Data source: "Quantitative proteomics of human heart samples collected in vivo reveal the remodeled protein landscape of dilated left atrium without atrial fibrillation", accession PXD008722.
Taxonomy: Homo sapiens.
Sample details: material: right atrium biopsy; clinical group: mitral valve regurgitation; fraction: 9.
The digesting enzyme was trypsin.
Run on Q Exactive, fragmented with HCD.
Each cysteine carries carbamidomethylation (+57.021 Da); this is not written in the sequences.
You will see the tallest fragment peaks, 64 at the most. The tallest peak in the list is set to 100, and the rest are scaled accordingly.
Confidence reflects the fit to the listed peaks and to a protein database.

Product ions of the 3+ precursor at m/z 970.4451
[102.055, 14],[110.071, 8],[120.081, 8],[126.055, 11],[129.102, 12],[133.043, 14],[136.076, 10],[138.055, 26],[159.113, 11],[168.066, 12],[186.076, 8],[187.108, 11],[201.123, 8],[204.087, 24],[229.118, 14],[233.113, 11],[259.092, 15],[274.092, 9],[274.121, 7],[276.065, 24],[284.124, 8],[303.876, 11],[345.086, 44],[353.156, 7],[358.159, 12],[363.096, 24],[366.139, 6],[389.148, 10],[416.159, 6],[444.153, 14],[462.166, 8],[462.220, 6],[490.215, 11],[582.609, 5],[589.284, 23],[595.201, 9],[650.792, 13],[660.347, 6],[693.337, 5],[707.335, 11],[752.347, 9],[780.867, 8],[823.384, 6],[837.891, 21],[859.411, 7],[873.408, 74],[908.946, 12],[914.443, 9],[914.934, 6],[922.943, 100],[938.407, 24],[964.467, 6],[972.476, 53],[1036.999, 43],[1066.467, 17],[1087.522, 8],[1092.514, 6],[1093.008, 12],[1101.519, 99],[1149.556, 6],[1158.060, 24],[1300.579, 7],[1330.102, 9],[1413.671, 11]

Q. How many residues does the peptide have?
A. The peptide is 26 residues long.

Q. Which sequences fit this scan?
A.
* GASHHVYADQPHIFNAVVEEICDSVD - 99%

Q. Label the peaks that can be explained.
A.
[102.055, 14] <Imm-E>,[110.071, 8] <Imm-H>,[120.081, 8] <Imm-F>,[126.055, 11] <?>,[129.102, 12] <?>,[133.043, 14] <Imm-C(cam)>,[136.076, 10] <Imm-Y>,[138.055, 26] <?>,[159.113, 11] <int SV-CO>,[168.066, 12] <?>,[186.076, 8] <?>,[187.108, 11] <int SV>,[201.123, 8] <int VE-CO>,[204.087, 24] <?>,[229.118, 14] <int VE>,[233.113, 11] <y2>,[259.092, 15] <int EE>,[274.092, 9] <?>,[274.121, 7] <int IC>,[276.065, 24] <int CD>,[284.124, 8] <?>,[303.876, 11] <?>,[345.086, 44] <int CDS-H2O>,[353.156, 7] <b4>,[358.159, 12] <int VEE>,[363.096, 24] <int CDS>,[366.139, 6] <?>,[389.148, 10] <int ICD>,[416.159, 6] <?>,[444.153, 14] <?>,[462.166, 8] <int CDSV>,[462.220, 6] <a5>,[490.215, 11] <b5>,[582.609, 5] <?>,[589.284, 23] <b6>,[595.201, 9] <y5>,[650.792, 13] <b12²⁺>,[660.347, 6] <?>,[693.337, 5] <?>,[707.335, 11] <b13²⁺>,[752.347, 9] <b7>,[780.867, 8] <b14²⁺>,[823.384, 6] <b8>,[837.891, 21] <b15²⁺>,[859.411, 7] <?>,[873.408, 74] <b16²⁺>,[908.946, 12] <?>,[914.443, 9] <?>,[914.934, 6] <?>,[922.943, 100] <b17²⁺>,[938.407, 24] <b9>,[964.467, 6] <?>,[972.476, 53] <b18²⁺>,[1036.999, 43] <b19²⁺>,[1066.467, 17] <b10>,[1087.522, 8] <?>,[1092.514, 6] <b20-H2O²⁺>,[1093.008, 12] <b20-NH3²⁺>,[1101.519, 99] <b20²⁺>,[1149.556, 6] <b21-NH3²⁺>,[1158.060, 24] <b21²⁺>,[1300.579, 7] <b12>,[1330.102, 9] <b24-H2O²⁺>,[1413.671, 11] <b13>